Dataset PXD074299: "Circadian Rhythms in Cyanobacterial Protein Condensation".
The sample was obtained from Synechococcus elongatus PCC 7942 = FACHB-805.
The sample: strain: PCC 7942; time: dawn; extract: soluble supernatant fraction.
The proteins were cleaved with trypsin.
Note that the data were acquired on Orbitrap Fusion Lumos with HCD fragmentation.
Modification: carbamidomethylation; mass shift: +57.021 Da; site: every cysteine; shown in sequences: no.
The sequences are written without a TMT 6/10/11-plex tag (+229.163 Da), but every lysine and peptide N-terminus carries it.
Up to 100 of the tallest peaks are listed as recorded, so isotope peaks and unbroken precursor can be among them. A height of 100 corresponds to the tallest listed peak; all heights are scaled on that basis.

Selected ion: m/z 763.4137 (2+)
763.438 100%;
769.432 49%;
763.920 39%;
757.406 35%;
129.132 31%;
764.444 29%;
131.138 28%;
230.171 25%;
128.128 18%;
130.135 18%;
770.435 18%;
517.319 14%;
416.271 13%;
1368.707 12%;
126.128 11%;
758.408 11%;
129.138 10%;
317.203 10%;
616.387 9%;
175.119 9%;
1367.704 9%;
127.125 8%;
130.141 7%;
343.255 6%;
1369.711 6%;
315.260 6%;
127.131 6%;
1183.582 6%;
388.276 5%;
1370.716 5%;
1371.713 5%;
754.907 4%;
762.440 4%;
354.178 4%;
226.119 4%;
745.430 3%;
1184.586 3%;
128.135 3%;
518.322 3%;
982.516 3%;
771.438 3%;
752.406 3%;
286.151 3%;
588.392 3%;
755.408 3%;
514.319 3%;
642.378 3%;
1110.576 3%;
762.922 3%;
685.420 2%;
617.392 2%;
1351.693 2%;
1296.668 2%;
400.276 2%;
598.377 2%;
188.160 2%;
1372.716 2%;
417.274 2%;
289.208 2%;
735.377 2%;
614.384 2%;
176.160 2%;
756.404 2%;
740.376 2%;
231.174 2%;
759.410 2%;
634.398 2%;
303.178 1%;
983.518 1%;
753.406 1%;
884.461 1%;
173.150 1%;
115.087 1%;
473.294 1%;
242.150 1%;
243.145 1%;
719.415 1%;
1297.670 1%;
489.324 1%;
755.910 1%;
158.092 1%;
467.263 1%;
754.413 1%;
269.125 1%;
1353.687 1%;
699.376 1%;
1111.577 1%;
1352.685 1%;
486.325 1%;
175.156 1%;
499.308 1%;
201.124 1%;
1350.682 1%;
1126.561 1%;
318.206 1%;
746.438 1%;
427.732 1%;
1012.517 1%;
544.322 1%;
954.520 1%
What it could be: {"LGNQDPQQLQR": "90%"}
Modifications: only the fixed ones
Precursor error: -5.4 ppm
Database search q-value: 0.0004
Protein's organism: Synechococcus elongatus
Residues the ladder does not order: P6-Q7
Ion assignments:
ion	m/z
y_6	769.432
b_5	757.406
reporter ion	129.132
reporter ion	131.138
tag ion	230.171
reporter ion	128.128
reporter ion	130.135
y_6 isotope	770.435
reporter ion	126.128
b_5 isotope	758.408
reporter ion	129.138
y_1	175.119
reporter ion	127.125
reporter ion	130.141
b_1	343.255
a_1	315.260
reporter ion	127.131
y_10	1183.582
precursor-NH3++	754.907
internal-PQQ	354.178
internal-PQ	226.119
y_10 isotope	1184.586
reporter ion	128.135
b_7	982.516
y_6 2nd isotope	771.438
y_6-NH3	752.406
y_2-NH3	286.151
precursor-NH3++ isotope	755.408
b_3	514.319
b_4	642.378
b_8	1110.576
b_2	400.276
a_4	614.384
precursor-NH3++ 3rd isotope	756.404
b_5-NH3	740.376
tag ion isotope	231.174
b_5 2nd isotope	759.410
y_2	303.178
b_7 isotope	983.518
y_6-NH3 isotope	753.406
y_7	884.461
internal-QL	242.150
precursor-NH3++ 2nd isotope	755.910
y_1-NH3	158.092
internal-PQQL	467.263
y_6-NH3 2nd isotope	754.413
b_8 isotope	1111.577
a_3	486.325
y_9	1126.561
y_8	1012.517
y_4	544.322
a_7	954.520